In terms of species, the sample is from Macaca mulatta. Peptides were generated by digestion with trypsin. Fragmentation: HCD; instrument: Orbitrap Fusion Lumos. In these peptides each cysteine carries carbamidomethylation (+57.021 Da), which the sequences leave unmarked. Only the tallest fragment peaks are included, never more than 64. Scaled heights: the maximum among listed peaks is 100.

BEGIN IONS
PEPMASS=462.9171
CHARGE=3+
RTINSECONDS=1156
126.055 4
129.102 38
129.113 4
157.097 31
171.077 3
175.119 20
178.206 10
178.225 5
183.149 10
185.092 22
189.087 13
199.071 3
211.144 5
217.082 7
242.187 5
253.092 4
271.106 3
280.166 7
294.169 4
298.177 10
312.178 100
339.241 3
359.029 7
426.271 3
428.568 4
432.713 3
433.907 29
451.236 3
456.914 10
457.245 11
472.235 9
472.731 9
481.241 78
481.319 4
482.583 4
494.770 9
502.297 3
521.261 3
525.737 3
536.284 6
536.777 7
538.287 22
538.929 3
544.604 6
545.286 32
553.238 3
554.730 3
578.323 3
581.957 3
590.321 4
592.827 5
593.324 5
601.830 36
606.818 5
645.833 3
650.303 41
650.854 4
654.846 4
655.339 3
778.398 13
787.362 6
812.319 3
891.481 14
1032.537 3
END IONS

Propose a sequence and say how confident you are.
SPLKPHGSRDHR (99%)

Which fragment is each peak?
| m/z | ion |
|---|---|
| 129.113 | immonium R |
| 157.097 | a2 |
| 175.119 | y1 |
| 183.149 | PL-CO internal |
| 185.092 | b2 |
| 211.144 | PL internal |
| 242.187 | LK internal |
| 253.092 | DH internal |
| 280.166 | b3-H2O |
| 294.169 | y2-H2O |
| 298.177 | b3 |
| 312.178 | y2 |
| 339.241 | PLK internal |
| 426.271 | b4 |
| 432.713 | y7^2 |
| 433.907 | y11^3 |
| 456.914 | precursor-H2O^3 |
| 457.245 | precursor-NH3^3 |
| 472.235 | y8-H2O^2 |
| 472.731 | y8-NH3^2 |
| 481.241 | y8^2 |
| 536.284 | y9-H2O^2 |
| 536.777 | y9-NH3^2 |
| 538.287 | b10^2 |
| 545.286 | y9^2 |
| 592.827 | y10-H2O^2 |
| 593.324 | y10-H2O^2 iso1 |
| 601.830 | y10^2 |
| 606.818 | b11^2 |
| 650.303 | PHGSRD internal |